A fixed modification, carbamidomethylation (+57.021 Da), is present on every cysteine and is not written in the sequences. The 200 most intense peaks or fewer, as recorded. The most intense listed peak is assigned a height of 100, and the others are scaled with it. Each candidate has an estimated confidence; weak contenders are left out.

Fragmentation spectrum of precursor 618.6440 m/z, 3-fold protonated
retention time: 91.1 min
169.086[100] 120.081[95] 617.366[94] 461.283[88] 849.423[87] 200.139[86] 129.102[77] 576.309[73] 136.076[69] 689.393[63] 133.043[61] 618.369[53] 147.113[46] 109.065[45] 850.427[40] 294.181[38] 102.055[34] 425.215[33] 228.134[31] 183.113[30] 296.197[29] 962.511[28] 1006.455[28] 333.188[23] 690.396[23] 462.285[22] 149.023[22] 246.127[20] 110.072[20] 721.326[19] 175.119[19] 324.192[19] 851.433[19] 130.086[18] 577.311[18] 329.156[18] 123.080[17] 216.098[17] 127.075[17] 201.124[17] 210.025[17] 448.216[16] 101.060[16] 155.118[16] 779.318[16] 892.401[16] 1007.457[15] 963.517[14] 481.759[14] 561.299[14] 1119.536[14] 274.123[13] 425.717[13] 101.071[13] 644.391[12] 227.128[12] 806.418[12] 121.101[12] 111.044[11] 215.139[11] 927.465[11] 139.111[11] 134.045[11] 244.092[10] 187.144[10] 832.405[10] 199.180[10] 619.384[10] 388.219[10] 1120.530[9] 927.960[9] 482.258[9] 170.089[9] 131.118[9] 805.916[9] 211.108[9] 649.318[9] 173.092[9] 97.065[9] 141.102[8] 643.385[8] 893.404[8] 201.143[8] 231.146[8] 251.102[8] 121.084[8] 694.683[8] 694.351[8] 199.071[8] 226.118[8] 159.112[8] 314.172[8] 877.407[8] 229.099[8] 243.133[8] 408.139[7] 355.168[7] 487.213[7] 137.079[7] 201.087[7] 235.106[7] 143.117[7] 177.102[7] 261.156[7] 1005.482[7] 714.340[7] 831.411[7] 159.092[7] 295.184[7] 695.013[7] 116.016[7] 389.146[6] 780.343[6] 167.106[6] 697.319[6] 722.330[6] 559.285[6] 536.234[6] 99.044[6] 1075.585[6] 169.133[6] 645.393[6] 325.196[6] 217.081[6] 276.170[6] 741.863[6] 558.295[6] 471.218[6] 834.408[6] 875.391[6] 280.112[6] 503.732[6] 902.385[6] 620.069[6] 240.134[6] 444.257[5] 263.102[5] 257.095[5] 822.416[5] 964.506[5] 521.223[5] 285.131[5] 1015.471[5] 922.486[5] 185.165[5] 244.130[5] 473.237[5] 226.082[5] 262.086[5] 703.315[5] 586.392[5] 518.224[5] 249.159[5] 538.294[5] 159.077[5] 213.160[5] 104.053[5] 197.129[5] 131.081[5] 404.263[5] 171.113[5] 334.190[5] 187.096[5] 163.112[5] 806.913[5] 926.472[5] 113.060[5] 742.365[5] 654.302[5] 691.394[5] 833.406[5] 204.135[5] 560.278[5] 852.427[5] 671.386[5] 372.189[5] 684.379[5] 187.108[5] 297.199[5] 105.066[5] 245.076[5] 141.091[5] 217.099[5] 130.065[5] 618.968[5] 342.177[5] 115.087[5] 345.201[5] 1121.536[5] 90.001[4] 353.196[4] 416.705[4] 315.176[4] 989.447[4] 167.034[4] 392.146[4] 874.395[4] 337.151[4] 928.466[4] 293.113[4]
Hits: {"NEKDYELLCLDGTRK": "90%"}
Mods: only the fixed ones; Formula: C78H128N22O28S; Theoretical neutral mass: 1852.8989 Da; Error: +6.1 ppm; Intensity explained: 40%; Backbone bonds with an ion: 11 of 14; Taxon: Homo sapiens; Order not fixed by the main ion series: N1-E2, Y5-E6, T13-R14
Ions assigned:
  102.055 E immonium
  129.102 y1-H2O
  130.086 y1-NH3
  133.043 C(cam) immonium
  134.045 C(cam) immonium isotope
  136.076 Y immonium
  137.079 Y immonium isotope
  147.113 y1
  216.098 a2
  217.099 a2 isotope
  226.082 b2-H2O
  231.146 y4++
  235.106 b4-H2O++
  244.092 b2
  315.176 internal-GTR
  345.201 y6++
  372.189 b3
  389.146 internal-CLD
  404.263 y3
  408.139 internal-DYE
  416.705 y7-NH3++
  425.215 y7++
  425.717 y7++ isotope
  444.257 y4-NH3
  461.283 y4
  462.285 y4 isotope
  473.237 y8-NH3++
  481.759 y8++
  482.258 y8++ isotope
  487.213 b4
  521.223 internal-DYEL
  536.234 internal-EKDY
  538.294 y9++
  558.295 y5-H2O
  559.285 y5-NH3
  576.309 y5
  577.311 y5 isotope
  671.386 y6-H2O
  689.393 y6
  690.396 y6 isotope
  691.394 y6 2nd isotope
  697.319 b11++
  741.863 y12++
  742.365 y12++ isotope
  779.318 b6
  805.916 y13++
  806.418 y13++ isotope
  806.913 y13++ 2nd isotope
  831.411 y7-H2O
  832.405 y7-NH3
  833.406 y7-NH3 isotope
  849.423 y7
  850.427 y7 isotope
  851.433 y7 2nd isotope
  874.395 b7-H2O
  892.401 b7
  893.404 b7 isotope
  962.511 y8
  963.517 y8 isotope
  1005.482 b8
  1075.585 y9

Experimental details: Sample from Homo sapiens. The study compares the proteins secreted by human tracheal/bronchial epithelial cells (hBEC) and small airway epithelial cells (hSAEC), with and without RSV infection. It profiles both culture supernatants and isolated exosomes. A workflow set up in telomerase-immortalized cells was then applied to three independently derived primary cultures. Fragmented using HCD.